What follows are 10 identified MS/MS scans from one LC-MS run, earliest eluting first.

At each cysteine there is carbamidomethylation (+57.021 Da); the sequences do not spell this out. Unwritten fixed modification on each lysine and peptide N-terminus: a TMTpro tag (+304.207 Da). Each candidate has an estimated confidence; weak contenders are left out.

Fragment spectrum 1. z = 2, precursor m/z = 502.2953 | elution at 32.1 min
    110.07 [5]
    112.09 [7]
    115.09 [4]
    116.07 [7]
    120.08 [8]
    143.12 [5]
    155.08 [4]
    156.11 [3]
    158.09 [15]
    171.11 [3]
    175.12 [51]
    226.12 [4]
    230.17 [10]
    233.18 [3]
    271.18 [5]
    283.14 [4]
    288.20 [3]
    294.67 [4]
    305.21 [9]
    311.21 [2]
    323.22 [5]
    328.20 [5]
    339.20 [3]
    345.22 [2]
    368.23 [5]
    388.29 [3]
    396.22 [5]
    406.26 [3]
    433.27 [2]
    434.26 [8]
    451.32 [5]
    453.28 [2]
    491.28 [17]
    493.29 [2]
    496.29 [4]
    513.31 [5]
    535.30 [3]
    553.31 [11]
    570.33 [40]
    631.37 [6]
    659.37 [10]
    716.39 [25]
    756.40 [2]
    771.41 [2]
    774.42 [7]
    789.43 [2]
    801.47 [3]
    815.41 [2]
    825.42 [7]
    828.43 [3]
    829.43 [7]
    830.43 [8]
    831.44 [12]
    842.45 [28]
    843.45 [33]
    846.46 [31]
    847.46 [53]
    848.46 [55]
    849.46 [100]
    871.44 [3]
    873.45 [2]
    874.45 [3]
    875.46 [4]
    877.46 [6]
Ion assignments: y_1 = 175.12, y_2 = 288.20, y_3 = 345.22, y_5 = 513.31, y_6 = 570.33, b_1 = 434.26, b_2 = 491.28, b_4 = 659.37, b_5 = 716.39, y_1-NH3 = 158.09, y_2-NH3 = 271.18, y_3-NH3 = 328.20, y_5-NH3 = 496.29, y_6-NH3 = 553.31, a_1 = 406.26, a_4 = 631.37, p-H2O++ = 493.29, internal GPA = 226.12, internal GPAG = 283.14, internal PAGL = 339.20, Imm-R-NH3 = 112.09, tag ion = 305.21
Proposed sequence: EGPAGLR
Chance of being right: 90%
Other candidates: nothing close
Mass error: -2.2 ppm | Share of listed intensity explained: 34% | Precursor neutral mass: 1002.576 Da | Residues the ladder does not order: P3-A4

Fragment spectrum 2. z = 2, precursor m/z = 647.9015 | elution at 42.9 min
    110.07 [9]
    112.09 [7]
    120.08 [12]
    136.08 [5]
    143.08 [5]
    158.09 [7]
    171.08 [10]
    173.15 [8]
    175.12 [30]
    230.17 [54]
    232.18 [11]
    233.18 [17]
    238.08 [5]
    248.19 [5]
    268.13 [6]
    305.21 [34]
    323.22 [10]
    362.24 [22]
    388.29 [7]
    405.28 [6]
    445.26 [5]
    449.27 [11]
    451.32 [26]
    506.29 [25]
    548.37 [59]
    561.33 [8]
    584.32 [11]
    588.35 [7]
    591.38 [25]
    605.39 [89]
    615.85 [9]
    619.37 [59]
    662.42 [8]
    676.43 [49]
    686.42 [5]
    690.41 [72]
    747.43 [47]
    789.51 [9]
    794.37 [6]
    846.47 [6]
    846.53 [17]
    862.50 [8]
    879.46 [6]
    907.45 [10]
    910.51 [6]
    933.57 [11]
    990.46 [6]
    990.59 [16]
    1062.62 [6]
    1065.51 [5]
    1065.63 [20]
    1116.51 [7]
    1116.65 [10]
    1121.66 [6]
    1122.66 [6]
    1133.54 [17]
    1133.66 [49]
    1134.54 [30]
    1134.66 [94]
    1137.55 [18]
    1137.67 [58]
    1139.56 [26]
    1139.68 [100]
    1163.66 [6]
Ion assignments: y_1 = 451.32, y_2 = 548.37, y_3 = 605.39, y_4 = 676.43, y_5 = 789.51, y_6 = 846.53, y_7 = 933.57, b_1 = 362.24, b_2 = 449.27, b_3 = 506.29, b_4 = 619.37, b_5 = 690.41, b_6 = 747.43, a_4 = 591.38, a_5 = 662.42, tag ion = 305.21
Proposed sequence: GSGLAGPK
Chance of being right: 99%
Other candidates: nothing close
Mass error: -1.3 ppm | Share of listed intensity explained: 42% | Precursor neutral mass: 1293.788 Da | Residues the ladder does not order: none

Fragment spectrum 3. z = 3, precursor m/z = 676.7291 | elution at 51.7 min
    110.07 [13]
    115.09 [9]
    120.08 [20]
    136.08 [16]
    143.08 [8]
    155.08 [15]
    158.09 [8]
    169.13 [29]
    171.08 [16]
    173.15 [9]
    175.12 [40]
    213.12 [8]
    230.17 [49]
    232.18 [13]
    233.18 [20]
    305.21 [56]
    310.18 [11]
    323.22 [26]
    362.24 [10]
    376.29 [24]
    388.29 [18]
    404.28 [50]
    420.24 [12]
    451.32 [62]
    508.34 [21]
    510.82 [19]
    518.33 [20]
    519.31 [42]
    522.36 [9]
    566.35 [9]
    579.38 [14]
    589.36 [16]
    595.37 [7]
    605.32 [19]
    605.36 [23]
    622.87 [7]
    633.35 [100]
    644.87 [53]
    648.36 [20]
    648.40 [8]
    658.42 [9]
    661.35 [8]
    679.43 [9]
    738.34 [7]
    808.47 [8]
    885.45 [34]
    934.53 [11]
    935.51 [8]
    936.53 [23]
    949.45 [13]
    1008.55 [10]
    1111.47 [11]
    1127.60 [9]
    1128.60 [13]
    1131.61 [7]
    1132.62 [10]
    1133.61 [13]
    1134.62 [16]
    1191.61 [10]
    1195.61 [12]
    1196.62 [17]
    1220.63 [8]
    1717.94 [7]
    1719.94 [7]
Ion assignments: y_1 = 451.32, y_2 = 566.35, y_3 = 679.43, y_4 = 808.47, y_6 = 1008.55, y_8 = 1220.63, b_4++ = 510.82, tag ion = 305.21
Proposed sequence: KAPDAEELDK
Chance of being right: 90%
Other candidates: nothing close
Mass error: -3.2 ppm | Share of listed intensity explained: 15% | Precursor neutral mass: 2027.165 Da | Residues the ladder does not order: K1-A2, P3-D4, A5-E6

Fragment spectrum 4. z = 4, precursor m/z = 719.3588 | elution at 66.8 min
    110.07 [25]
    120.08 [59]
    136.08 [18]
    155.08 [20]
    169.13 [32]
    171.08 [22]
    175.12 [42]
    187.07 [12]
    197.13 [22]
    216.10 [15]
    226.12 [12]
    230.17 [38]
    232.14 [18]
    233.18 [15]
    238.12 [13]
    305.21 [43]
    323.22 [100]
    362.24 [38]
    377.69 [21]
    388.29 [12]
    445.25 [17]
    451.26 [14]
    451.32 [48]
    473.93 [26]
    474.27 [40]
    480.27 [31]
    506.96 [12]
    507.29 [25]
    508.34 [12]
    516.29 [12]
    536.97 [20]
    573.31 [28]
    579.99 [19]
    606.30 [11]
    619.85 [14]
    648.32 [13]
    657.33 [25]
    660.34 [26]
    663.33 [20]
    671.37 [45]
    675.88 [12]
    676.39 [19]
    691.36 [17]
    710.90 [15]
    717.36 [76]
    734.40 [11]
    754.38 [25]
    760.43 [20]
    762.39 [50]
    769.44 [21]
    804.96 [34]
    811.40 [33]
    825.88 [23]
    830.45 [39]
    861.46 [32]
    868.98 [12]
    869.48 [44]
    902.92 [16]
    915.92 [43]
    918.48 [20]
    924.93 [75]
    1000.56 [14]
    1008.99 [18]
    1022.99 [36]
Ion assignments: y_1 = 175.12, y_2 = 232.14, y_5 = 445.25, y_6 = 516.29, y_7 = 573.31, y_8 = 660.34, y_9 = 717.36, y_10 = 830.45, b_1 = 362.24, b_4 = 671.37, b_12++ = 825.88, b_14++ = 924.93, b_16++ = 1022.99, b_14-H2O++ = 915.92, internal SGA = 216.10, Imm-F = 120.08, tag ion = 305.21
Proposed sequence: GPPDFSSDEEREPTPVLGSGAAAAGR
Chance of being right: 99%
Other candidates: nothing close
Mass error: -1.9 ppm | Share of listed intensity explained: 36% | Precursor neutral mass: 2873.406 Da | Residues the ladder does not order: P2-D4, F5-E12, P13-T14, P15-V16

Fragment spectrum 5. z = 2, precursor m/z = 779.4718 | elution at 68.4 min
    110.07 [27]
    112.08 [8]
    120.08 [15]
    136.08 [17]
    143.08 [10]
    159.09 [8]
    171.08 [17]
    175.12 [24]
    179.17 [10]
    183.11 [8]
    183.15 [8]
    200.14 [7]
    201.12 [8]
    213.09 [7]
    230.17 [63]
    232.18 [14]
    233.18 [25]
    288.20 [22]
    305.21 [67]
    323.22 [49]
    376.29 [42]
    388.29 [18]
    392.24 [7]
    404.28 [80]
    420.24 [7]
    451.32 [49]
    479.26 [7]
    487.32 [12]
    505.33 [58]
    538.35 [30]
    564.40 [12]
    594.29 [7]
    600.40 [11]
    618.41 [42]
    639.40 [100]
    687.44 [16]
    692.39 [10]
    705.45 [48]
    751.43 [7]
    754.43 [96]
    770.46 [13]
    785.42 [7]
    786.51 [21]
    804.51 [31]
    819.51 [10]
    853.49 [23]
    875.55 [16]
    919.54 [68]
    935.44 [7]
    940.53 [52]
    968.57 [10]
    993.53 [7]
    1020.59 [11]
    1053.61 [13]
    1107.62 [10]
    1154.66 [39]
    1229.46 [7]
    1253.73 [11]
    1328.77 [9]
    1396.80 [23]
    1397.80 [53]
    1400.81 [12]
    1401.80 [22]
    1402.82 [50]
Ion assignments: y_1 = 451.32, y_2 = 538.35, y_3 = 639.40, y_4 = 754.43, y_5 = 853.49, y_6 = 940.53, y_7 = 1053.61, y_8 = 1154.66, b_1 = 404.28, b_2 = 505.33, b_3 = 618.41, b_4 = 705.45, b_5 = 804.51, b_6 = 919.54, b_7 = 1020.59, b_8 = 1107.62, b_2-H2O = 487.32, b_3-H2O = 600.40, b_4-H2O = 687.44, b_5-H2O = 786.51, a_1 = 376.29, p-H2O++ = 770.46, internal IS-H2O = 183.11, internal IS = 201.12, tag ion = 305.21
Proposed sequence: VTISVDTSK
Chance of being right: 99%
Other candidates: nothing close
Mass error: +1.3 ppm | Share of listed intensity explained: 59% | Precursor neutral mass: 1556.929 Da | Residues the ladder does not order: none

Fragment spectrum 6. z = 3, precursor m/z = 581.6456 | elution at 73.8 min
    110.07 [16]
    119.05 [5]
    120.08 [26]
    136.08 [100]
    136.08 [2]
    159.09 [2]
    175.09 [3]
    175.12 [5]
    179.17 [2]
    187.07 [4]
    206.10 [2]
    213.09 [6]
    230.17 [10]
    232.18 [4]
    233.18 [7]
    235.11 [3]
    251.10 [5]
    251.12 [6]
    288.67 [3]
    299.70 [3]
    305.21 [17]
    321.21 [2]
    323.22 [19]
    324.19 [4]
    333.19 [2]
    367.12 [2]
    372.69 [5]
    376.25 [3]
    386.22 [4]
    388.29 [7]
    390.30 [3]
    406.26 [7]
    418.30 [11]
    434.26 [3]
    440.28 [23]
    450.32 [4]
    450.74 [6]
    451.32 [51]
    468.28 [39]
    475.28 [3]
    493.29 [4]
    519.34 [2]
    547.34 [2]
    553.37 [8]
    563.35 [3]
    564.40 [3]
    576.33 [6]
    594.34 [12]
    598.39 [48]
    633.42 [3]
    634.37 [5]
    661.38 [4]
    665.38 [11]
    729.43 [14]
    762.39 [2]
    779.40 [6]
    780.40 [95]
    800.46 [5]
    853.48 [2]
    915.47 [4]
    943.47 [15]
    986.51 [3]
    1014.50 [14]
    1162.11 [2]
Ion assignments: y_1 = 451.32, y_2 = 598.39, y_2++ = 299.70, y_3 = 729.43, y_4 = 800.46, b_1 = 406.26, b_2 = 493.29, b_3 = 594.34, b_4 = 665.38, b_5 = 780.40, b_6 = 943.47, b_7 = 1014.50, b_2-H2O = 475.28, b_3-H2O = 576.33, b_5-H2O = 762.39, a_6 = 915.47, a_7 = 986.51, internal AD = 187.07, internal YA = 235.11, Imm-F = 120.08, Imm-Y = 136.08, tag ion = 305.21
Proposed sequence: TSTADYAMFK
Chance of being right: 99%
Other candidates: nothing close
Mass error: -3.2 ppm | Share of listed intensity explained: 64% | Precursor neutral mass: 1741.915 Da | Residues the ladder does not order: none

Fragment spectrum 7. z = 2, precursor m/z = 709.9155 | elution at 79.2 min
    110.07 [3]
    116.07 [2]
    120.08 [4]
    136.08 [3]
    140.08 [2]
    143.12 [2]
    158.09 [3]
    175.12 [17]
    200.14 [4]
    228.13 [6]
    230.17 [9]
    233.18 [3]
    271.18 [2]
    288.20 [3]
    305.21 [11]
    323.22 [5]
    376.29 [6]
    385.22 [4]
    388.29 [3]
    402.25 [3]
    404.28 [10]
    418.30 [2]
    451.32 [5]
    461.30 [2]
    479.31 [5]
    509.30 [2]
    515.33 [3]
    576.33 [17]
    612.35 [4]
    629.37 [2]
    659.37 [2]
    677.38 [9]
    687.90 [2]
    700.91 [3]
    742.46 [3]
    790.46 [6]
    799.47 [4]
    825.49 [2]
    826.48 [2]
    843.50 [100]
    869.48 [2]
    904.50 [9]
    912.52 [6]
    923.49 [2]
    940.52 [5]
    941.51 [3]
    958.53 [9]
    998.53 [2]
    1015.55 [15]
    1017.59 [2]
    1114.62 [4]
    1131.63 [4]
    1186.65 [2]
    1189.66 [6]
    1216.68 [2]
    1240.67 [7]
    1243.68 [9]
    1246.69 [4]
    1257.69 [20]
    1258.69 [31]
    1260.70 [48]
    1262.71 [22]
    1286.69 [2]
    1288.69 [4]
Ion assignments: y_1 = 175.12, y_2 = 288.20, y_3 = 402.25, y_4 = 515.33, y_5 = 629.37, y_6 = 742.46, y_7 = 843.50, y_8 = 958.53, y_9 = 1015.55, b_1 = 404.28, b_2 = 461.30, b_3 = 576.33, b_4 = 677.38, b_5 = 790.46, b_6 = 904.50, b_7 = 1017.59, b_8 = 1131.63, y_1-NH3 = 158.09, y_2-NH3 = 271.18, y_3-NH3 = 385.22, y_5-NH3 = 612.35, y_7-H2O = 825.49, y_7-NH3 = 826.48, y_8-H2O = 940.52, y_8-NH3 = 941.51, y_9-NH3 = 998.53, b_4-H2O = 659.37, a_1 = 376.29, p-H2O++ = 700.91, internal LN-CO = 200.14, internal LN = 228.13, tag ion = 305.21
Proposed sequence: VGDTLNLNLR
Chance of being right: 99%
Other candidates: nothing close
Mass error: -3.5 ppm | Share of listed intensity explained: 55% | Precursor neutral mass: 1417.816 Da | Residues the ladder does not order: none

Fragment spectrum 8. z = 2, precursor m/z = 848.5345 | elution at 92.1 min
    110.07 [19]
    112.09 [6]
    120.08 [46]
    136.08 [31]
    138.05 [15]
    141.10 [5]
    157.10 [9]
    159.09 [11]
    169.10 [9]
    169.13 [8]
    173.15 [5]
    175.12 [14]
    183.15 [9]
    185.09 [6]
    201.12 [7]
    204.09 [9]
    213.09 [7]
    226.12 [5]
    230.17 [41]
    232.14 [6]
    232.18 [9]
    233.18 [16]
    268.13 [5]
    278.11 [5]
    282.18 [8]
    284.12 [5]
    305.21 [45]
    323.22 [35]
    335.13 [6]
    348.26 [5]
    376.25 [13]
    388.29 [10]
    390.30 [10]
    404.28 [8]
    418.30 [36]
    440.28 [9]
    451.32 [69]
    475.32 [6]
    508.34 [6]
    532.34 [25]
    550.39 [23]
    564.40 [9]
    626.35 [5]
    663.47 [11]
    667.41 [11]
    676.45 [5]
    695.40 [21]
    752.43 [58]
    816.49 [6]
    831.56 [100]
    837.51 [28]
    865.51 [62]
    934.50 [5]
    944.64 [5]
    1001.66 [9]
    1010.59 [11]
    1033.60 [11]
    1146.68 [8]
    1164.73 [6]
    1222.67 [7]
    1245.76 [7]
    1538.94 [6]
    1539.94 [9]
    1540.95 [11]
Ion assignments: y_1 = 451.32, y_2 = 550.39, y_3 = 663.47, y_5 = 831.56, y_6 = 944.64, y_7 = 1001.66, y_8 = 1164.73, b_1 = 418.30, b_2 = 532.34, b_3 = 695.40, b_4 = 752.43, b_5 = 865.51, b_7 = 1033.60, b_8 = 1146.68, b_9 = 1245.76, a_1 = 390.30, a_3 = 667.41, a_5 = 837.51, internal PA-CO = 141.10, internal PA = 169.10, internal NY = 278.11, internal IPA = 282.18, internal NYG = 335.13, Imm-Y = 136.08, tag ion = 305.21
Proposed sequence: LNYGIPAIVK
Chance of being right: 99%
Other candidates: nothing close
Mass error: -2.1 ppm | Share of listed intensity explained: 59% | Precursor neutral mass: 1695.054 Da | Residues the ladder does not order: P6-A7

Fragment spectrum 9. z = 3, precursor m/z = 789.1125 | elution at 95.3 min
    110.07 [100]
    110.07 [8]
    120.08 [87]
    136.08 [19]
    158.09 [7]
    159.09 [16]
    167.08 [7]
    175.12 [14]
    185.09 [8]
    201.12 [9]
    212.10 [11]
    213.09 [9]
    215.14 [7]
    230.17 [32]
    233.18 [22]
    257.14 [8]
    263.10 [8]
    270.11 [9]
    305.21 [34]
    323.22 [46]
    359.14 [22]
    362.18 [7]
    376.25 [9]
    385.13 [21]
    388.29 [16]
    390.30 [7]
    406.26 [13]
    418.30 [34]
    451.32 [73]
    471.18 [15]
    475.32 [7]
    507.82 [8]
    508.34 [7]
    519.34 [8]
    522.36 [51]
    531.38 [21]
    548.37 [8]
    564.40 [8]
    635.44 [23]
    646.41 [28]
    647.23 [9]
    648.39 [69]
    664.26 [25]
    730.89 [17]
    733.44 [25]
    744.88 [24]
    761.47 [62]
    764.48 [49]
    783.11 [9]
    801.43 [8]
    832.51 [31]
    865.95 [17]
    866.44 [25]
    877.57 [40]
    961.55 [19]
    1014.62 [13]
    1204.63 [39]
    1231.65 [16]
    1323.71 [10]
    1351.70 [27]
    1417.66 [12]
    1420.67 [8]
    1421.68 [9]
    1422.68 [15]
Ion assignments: y_1 = 451.32, y_2 = 522.36, y_3 = 635.44, y_4 = 764.48, y_5 = 877.57, y_6 = 1014.62, y_6++ = 507.82, b_1 = 418.30, b_2 = 531.38, b_3 = 646.41, b_4 = 733.44, b_5 = 832.51, b_6 = 961.55, b_8 = 1204.63, b_9 = 1351.70, b_10++ = 744.88, b_11++ = 801.43, b_12++ = 865.95, a_1 = 390.30, a_9 = 1323.71, p-H2O+++ = 783.11, internal DF = 263.10, Imm-H = 110.07, Imm-F = 120.08, tag ion = 305.21, b_12++ iso1 = 866.44
Proposed sequence: LLDSVEQDFHLEIAK
Chance of being right: 99%
Other candidates: nothing close
Mass error: -1.2 ppm | Share of listed intensity explained: 57% | Precursor neutral mass: 2364.316 Da | Residues the ladder does not order: Q7-D8

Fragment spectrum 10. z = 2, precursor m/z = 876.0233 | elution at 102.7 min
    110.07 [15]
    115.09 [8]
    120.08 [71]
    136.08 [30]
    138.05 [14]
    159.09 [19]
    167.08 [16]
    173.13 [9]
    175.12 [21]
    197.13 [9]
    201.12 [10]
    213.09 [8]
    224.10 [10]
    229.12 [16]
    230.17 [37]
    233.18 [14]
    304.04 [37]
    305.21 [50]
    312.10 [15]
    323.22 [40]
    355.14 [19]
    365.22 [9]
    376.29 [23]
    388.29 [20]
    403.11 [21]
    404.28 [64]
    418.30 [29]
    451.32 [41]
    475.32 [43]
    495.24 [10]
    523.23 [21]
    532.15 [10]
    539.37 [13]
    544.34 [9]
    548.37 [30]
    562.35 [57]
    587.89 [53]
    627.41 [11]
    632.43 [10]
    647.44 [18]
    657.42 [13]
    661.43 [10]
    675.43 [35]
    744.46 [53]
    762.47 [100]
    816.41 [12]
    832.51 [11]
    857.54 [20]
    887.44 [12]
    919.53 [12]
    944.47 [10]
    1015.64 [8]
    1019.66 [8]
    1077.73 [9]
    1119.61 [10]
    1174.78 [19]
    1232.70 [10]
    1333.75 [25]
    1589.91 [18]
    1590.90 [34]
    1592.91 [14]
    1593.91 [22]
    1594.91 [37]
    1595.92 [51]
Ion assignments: y_1 = 175.12, y_7 = 919.53, y_9 = 1119.61, y_10 = 1232.70, y_11 = 1333.75, b_1 = 418.30, b_3 = 632.43, b_5 = 832.51, Imm-Y = 136.08, tag ion = 305.21
Proposed sequence: LTLAELNQILYR
Chance of being right: 90%
Other candidates: nothing close
Mass error: +0.4 ppm | Share of listed intensity explained: 14% | Precursor neutral mass: 1750.032 Da | Residues the ladder does not order: A4-E5, L6-Y11

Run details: This sample is of Homo sapiens origin. Protein digestion was performed with trypsin. Fragmentation: HCD; instrument: Orbitrap Exploris 480.